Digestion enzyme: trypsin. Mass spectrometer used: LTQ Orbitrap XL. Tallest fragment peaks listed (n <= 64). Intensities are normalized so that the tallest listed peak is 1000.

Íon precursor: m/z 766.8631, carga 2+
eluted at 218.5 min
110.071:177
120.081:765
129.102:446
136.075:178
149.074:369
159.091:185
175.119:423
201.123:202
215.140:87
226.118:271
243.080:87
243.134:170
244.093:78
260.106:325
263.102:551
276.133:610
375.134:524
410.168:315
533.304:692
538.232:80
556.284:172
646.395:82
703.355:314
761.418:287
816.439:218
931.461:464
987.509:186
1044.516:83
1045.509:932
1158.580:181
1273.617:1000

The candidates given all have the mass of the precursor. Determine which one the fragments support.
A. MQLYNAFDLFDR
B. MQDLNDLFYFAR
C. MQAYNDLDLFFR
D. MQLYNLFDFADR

Option B. Matches among the b and y ions: 3 for A, 9 for B, 3 for C and 3 for D.

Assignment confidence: 99%
Fragment matches: [(120.081, "F immonium"), (136.075, "Y immonium"), (175.119, "y1"), (243.080, "b2-NH3"), (244.093, "int QD"), (260.106, "b2"), (375.134, "b3"), (556.284, "y4"), (703.355, "y5"), (816.439, "y6"), (931.461, "y7"), (1045.509, "y8"), (1273.617, "y10")]